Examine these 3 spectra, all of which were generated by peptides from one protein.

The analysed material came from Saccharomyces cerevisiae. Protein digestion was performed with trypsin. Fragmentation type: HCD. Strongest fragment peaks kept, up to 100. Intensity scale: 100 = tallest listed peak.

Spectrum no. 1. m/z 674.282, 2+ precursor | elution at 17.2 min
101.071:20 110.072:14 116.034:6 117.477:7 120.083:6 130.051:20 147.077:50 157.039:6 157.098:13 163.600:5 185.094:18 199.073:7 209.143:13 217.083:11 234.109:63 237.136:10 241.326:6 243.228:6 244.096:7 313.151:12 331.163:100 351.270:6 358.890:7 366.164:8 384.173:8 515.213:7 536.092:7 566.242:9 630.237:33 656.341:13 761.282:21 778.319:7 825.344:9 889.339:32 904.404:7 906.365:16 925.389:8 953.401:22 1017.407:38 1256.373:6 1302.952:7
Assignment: HVM(ox)MDMQQPSQ
Posterior probability: 0.95
Annotated peaks: imm(Q) 101.071; imm(H) 110.072; y1-NH3 130.051; y1 147.077; internal PS-CO 157.098; internal PS 185.094; a2 209.143; y2-NH3 217.083; y2 234.109; b2 237.136; y3-H2O 313.151; y3 331.163; b3-H2O 366.164; b3 384.173; b4 515.213; b5-CH4SO 566.242; b5 630.237; b6 761.282; b7-CH4SO 825.344; b7 889.339; b8-CH4SO 953.401; b8 1017.407

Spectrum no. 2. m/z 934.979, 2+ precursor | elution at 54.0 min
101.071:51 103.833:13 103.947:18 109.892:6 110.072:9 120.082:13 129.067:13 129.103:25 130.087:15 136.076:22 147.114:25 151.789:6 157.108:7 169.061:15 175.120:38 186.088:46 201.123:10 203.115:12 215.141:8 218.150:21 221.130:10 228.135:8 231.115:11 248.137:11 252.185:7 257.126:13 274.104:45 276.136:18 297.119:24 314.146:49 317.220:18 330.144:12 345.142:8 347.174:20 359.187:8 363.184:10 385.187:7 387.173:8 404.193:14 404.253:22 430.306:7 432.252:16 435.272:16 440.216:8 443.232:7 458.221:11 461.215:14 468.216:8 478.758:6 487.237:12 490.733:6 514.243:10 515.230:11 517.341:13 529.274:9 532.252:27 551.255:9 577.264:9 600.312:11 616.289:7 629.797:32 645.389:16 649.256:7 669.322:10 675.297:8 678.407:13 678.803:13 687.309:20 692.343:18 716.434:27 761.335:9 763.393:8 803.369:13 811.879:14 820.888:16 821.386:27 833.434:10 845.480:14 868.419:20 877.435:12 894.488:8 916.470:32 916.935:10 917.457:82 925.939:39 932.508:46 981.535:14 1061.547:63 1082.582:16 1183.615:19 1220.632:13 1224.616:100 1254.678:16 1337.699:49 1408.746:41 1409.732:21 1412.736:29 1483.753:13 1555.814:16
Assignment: GQQFALYESEAQLSVAK
Posterior probability: 0.99
Annotated peaks: imm(Q) 101.071; imm(F) 120.082; y1-H2O 129.103; y1-NH3 130.087; imm(Y) 136.076; y1 147.114; b2-NH3 169.061; b2 186.088; y2-NH3 201.123; y2 218.150; b3-NH3 297.119; b3 314.146; y3 317.220; internal QFA 347.174; internal QQF 404.193; y4 404.253; b4 461.215; b5-H2O 514.243; b5-NH3 515.230; y5 517.341; b5 532.252; y6 645.389; y7 716.434; y15-H2O(2+) 833.434; y8 845.480; y9 932.508; y10 1061.547; y11 1224.616; y12 1337.699; y13 1408.746; y14 1555.814

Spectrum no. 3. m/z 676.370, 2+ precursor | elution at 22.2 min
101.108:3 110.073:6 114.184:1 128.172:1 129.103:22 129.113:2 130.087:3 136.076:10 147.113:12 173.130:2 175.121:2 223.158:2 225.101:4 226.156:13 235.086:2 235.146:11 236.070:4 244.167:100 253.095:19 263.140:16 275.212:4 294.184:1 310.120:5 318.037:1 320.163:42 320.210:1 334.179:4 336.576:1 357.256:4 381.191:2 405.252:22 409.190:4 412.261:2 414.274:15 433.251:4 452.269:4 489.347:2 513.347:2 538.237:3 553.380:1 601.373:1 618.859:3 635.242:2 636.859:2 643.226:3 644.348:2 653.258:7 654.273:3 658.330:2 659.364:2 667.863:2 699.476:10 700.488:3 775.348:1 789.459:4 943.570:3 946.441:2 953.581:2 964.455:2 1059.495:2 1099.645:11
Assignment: DHGVEDPLTLKK
Posterior probability: 0.99
Annotated peaks: imm(K) 101.108; imm(H) 110.073; y1-H2O 129.103; y1-NH3 130.087; y1 147.113; a2 225.101; b2-H2O 235.086; b2 253.095; y2 275.212; b3 310.120; a4 381.191; b4 409.190; y4 489.347; b5 538.237; internal PLTLK 553.380; y11(2+) 618.859; b6-H2O 635.242; b6 653.258; precursor-NH3(2+) 667.863; y6 699.476; y8 943.570; b9-H2O 946.441; b9 964.455; b10-H2O 1059.495; y10 1099.645

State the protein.
Small ribosomal subunit protein uS17m (MRPS17, Q03246).

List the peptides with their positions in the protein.
GQQFALYESEAQLSVAK (82-98), DHGVEDPLTLKK (206-217), HVMMDMQQPSQ (227-237).

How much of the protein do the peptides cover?
17% coverage, from 40 of 237 residues.